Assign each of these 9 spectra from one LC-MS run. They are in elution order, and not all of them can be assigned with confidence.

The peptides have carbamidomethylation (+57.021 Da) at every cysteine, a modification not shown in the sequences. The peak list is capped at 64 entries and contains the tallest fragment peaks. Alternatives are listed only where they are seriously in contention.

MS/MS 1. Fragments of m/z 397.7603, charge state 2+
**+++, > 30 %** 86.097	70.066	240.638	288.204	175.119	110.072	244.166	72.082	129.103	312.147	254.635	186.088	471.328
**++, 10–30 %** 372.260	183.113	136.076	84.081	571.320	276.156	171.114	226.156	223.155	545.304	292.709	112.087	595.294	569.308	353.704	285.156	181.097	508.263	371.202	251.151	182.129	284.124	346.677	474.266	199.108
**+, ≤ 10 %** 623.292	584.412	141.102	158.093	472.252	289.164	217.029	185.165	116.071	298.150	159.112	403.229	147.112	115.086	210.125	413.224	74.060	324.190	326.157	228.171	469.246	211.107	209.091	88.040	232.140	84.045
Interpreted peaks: no ion series assigned
Sequence: no confident match
Several fragments fit a peptide of similar m/z: VRDHDPADIR/3 at m/z 398.54, with y1 175.12, y2 288.20, b3 371.20, y3 403.23, y4 474.27, b4 508.26, y5 571.32, b5 623.29

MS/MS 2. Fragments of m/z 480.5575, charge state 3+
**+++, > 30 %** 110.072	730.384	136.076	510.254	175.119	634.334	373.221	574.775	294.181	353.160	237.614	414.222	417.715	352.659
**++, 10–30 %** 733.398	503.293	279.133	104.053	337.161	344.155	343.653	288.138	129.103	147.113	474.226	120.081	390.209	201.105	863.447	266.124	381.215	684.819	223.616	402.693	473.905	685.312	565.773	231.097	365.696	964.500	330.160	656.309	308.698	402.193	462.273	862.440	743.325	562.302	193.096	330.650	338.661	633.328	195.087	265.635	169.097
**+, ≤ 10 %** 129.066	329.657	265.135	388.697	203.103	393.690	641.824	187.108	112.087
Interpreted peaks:
112.09	imm R-NH3
129.07	b2
136.08	imm Y
175.12	y1
417.72	y7²⁺
510.25	y9²⁺
565.77	y10-H2O²⁺
574.78	y10²⁺
656.31	y11²⁺
684.82	y12²⁺
Sequence: AGYEGQPGYEGRR
Certainty: 85%
Alternative assignments: another sequence or form (15%)
Precursor error: -5.7 ppm
Bonds covered: 6 of 12
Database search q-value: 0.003
Protein: Aminotransferase (dapC, Q0RCS6)
Probably co-isolated: HGAAHTEVMITNR/3 at m/z 479.57, with b2 195.09, b3 266.12, b4 337.16, y3 390.21, y4 503.29, y5 634.33, y6 733.40, y7 862.44

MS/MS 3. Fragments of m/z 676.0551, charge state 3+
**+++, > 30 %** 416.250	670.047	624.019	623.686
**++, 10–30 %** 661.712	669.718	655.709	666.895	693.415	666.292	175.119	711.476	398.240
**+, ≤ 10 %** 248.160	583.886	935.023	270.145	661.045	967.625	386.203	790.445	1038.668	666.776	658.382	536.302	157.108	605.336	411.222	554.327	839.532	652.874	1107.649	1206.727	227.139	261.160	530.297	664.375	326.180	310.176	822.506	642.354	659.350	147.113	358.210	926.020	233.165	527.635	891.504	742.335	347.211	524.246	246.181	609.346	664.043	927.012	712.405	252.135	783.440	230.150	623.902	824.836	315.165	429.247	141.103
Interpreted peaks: no ion series assigned
Sequence: unidentified

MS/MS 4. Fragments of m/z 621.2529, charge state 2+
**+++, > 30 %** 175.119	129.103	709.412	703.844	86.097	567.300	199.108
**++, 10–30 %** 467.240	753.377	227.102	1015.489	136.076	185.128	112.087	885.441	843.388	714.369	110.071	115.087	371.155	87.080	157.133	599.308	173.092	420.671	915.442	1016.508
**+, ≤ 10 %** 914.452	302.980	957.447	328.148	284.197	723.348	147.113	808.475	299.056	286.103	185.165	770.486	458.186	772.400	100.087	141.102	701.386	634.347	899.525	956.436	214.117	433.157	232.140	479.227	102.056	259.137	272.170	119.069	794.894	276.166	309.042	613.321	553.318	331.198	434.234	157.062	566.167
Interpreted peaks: no ion series assigned
Sequence: not identified

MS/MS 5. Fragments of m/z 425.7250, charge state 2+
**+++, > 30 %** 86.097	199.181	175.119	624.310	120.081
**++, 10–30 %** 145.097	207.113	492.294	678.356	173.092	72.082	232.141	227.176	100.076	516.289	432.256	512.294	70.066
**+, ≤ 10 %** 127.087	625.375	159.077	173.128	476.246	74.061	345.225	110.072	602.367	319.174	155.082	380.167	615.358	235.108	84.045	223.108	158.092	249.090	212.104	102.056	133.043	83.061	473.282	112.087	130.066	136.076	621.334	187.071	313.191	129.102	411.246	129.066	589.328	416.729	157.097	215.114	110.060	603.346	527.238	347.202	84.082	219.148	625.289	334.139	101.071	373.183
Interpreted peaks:
74.06	imm T
84.05	imm E-H2O
86.10	imm L/I
102.06	imm E
112.09	imm R-NH3
120.08	imm F
145.10	a2
155.08	b2-H2O
158.09	y1-NH3
159.08	int TG
173.09	b2
175.12	y1
187.07	int GE
212.10	b3-H2O
215.11	y2-NH3
232.14	y2
334.14	int GEF
345.23	y3
492.29	y4
621.33	y5
678.36	y6
Sequence: ATGEFIGR
Certainty: 95%
Precursor error: +1.2 ppm
Bonds covered: 6 of 7
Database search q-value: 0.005
Protein: Acetyltransferase protein (FRAAL5040, Q0RFR1)

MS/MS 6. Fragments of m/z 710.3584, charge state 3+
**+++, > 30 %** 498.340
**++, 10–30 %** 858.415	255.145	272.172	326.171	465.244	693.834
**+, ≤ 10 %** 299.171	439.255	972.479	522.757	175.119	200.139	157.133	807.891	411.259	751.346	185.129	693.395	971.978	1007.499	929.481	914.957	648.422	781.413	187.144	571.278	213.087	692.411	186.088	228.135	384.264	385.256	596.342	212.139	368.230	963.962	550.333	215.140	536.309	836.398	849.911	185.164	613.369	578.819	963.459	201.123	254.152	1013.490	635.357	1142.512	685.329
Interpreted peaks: no ion series assigned
Sequence: unidentified

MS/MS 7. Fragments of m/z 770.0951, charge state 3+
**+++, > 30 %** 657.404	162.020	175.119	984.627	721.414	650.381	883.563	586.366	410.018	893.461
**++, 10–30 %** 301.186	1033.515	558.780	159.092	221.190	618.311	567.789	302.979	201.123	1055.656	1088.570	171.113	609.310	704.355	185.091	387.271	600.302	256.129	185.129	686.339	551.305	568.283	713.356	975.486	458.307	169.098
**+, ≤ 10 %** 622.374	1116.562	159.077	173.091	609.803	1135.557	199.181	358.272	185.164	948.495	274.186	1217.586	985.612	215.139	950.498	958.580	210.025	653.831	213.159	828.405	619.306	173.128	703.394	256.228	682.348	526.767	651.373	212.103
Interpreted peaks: no ion series assigned
Sequence: unidentified

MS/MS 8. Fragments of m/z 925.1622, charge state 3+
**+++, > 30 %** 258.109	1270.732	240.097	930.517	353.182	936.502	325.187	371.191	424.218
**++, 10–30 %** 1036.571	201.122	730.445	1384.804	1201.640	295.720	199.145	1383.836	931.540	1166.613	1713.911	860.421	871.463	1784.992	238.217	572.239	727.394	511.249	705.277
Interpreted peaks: no ion series assigned
Sequence: unassigned

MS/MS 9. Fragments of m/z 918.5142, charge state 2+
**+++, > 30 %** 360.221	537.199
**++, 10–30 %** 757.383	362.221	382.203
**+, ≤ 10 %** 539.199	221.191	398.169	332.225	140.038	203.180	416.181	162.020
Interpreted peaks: no ion series assigned
Sequence: none found

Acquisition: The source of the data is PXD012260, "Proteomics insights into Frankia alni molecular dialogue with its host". The sample comes from Frankia alni ACN14a. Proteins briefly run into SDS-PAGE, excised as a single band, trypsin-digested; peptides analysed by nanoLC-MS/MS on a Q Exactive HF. Experimental condition: strain: ACN14a. Proteolytic enzyme: trypsin.